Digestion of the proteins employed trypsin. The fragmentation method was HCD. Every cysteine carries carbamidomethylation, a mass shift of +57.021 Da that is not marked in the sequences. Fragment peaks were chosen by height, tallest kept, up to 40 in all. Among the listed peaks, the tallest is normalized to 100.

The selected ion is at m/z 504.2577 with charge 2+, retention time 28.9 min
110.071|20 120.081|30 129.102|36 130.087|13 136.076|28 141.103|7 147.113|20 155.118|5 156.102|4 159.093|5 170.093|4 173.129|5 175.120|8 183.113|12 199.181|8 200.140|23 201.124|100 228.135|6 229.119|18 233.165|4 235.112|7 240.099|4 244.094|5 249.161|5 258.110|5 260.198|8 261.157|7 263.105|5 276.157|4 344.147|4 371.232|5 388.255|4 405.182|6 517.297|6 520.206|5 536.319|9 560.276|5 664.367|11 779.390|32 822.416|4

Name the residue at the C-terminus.
K, that is, lysine.

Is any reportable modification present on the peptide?
Nope.

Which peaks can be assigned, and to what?
- y_1, 147.113
- y_2, 260.198
- y_3, 388.255
- y_4, 517.297
- y_5, 664.367
- y_6, 779.390
- b_2, 229.119
- b_3, 344.147
- y_1-H2O, 129.102
- y_1-NH3, 130.087
- y_3-NH3, 371.232
- a_2, 201.124
- internal-EQ-H2O, 240.099
- internal-EQ, 258.110
- internal-DF, 263.105
- internal-DFEQ, 520.206
- imm. F, 120.081

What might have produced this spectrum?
{"DLDFEQLK": "confident"}

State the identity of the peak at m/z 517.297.
The ion y_4 accounts for m/z 517.297: the last 4 residues (EQLK), charge 1+.